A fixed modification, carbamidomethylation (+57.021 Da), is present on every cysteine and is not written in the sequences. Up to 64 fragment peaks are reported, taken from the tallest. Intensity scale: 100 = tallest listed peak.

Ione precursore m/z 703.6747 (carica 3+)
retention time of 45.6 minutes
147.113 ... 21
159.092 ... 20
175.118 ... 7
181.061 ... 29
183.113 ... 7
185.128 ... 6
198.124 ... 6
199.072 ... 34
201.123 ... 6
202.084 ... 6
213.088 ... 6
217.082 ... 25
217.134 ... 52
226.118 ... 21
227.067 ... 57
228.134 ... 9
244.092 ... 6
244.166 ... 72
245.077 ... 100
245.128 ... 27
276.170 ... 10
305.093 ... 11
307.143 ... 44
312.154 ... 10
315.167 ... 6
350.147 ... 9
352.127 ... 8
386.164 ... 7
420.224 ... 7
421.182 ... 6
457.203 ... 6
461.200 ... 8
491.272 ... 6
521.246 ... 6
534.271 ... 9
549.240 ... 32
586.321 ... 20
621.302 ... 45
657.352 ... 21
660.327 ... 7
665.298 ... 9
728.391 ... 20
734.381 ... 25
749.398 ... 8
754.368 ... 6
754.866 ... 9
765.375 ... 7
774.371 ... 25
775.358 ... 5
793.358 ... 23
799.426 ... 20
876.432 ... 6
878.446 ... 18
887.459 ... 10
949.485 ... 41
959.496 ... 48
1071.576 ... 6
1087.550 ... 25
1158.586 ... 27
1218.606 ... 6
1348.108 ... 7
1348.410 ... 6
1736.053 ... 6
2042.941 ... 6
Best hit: EDIPFPDHAGAPQISNLCK (99%)
Molecular formula: C92H141N25O30S
Monoisotopic mass: 2107.9997 Da
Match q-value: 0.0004
Taxon: Sordaria macrospora
Precursor neutral mass: 2108.002 Da
Residues the ladder does not order: E1-D2, P4-F5, P6-H8, G10-A11, P12-Q13
Annotated peaks: y1 147.113, a2 217.082, GAP internal 226.118, b2-H2O 227.067, b2 245.077, y2 307.143, ISN internal 315.167, PDH internal 350.147, y3 420.224, PDHA internal 421.182, y4 534.271, PDHAGA internal 549.240, y5 621.302, y6 734.381, y14++ 754.368, y14++ 13C 754.866, y16++ 876.432, y8 959.496, y10 1087.550, y11 1158.586

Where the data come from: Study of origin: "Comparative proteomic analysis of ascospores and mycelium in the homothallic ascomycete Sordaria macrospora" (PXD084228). The sample material stems from Sordaria macrospora. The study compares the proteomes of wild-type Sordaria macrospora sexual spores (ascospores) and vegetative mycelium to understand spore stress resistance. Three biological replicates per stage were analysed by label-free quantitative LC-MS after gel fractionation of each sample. Protease: trypsin. Note that the data were acquired on Q Exactive HF with HCD fragmentation.